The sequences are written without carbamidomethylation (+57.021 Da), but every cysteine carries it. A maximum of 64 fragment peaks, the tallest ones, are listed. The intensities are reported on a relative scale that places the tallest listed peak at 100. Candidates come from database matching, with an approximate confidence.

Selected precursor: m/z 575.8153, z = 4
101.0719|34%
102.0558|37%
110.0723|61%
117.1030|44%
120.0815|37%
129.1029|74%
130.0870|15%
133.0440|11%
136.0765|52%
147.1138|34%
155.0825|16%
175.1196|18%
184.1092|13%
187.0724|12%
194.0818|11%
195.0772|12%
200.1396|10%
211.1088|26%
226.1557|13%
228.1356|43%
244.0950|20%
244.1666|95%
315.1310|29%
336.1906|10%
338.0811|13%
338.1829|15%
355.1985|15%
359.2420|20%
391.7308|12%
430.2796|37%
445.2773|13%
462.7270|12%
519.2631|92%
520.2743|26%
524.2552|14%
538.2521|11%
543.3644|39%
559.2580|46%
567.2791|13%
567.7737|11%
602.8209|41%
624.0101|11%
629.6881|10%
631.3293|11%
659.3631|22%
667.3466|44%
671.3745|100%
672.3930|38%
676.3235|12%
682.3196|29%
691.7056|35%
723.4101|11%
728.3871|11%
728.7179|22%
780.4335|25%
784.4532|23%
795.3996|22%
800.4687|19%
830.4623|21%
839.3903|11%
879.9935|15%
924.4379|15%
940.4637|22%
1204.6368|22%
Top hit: VQADQVDVKLPEGHLPEGAGLK
Estimated confidence: high
PTMs: none
Precursor error: +6.5 ppm
Matched intensity: 40%
Backbone bonds with an ion: 11 of 21
Protein: Protein AHNAK2 (AHNAK2, Q8IVF2)
What each peak is: imm. Q = 101.0719, imm. E = 102.0558, imm. H = 110.0723, y1-H2O+ = 129.1029, y1-NH3+ = 130.0870, y1+ = 147.1138, a2+ = 200.1396, b2-NH3+ = 211.1088, b2+ = 228.1356, int QAD = 315.1310, y7++ = 336.1906, y5+ = 445.2773, y12++ = 602.8209, y18+++ = 629.6881, y13++ = 659.3631, y7+ = 671.3745, y20+++ = 691.7056, y14++ = 723.4101, y8+ = 784.4532, y16++ = 830.4623, y17++ = 879.9935, y12+ = 1204.6368

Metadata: Sample origin: Homo sapiens. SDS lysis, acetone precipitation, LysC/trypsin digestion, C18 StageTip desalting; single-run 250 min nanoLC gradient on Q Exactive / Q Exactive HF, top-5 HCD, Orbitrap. Conditions of this sample: material: cell line; clinical group: cervical cancer; strain: ME180C13. Enzyme used for proteolysis: trypsin. Method used for fragmentation: HCD.